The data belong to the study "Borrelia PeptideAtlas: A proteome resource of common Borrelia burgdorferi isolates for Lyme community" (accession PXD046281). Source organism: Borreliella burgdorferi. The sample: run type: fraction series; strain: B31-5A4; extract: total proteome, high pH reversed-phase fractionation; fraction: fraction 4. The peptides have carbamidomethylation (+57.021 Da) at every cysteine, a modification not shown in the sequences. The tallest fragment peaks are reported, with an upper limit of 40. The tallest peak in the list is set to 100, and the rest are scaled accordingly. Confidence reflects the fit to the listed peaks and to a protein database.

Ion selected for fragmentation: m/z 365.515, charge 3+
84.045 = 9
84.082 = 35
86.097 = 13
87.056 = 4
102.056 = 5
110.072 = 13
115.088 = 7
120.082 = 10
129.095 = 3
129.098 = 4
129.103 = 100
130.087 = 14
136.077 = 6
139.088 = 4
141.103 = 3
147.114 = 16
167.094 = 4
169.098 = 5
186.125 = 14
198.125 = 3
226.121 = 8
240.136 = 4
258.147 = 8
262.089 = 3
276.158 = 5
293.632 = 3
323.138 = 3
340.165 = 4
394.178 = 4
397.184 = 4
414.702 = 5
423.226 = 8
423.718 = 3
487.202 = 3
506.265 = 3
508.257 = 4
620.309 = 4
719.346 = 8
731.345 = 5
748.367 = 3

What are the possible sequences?
GKPQNM(+15.99)FEK [0.99]

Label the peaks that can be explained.
84.045,Imm-E-H2O
84.082,Imm-K-NH3
87.056,Imm-N
102.056,Imm-E
120.082,Imm-F
129.103,y1-H2O
130.087,y1-NH3
147.114,y1
169.098,b2-NH3
186.125,b2
258.147,y2-H2O
276.158,y2
340.165,int. PQN
423.226,y3
487.202,int. PQNM(+15.99)
506.265,y4-CH4SO
508.257,b5-NH3
620.309,y5-CH4SO
748.367,y6-CH4SO

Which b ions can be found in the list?
b2.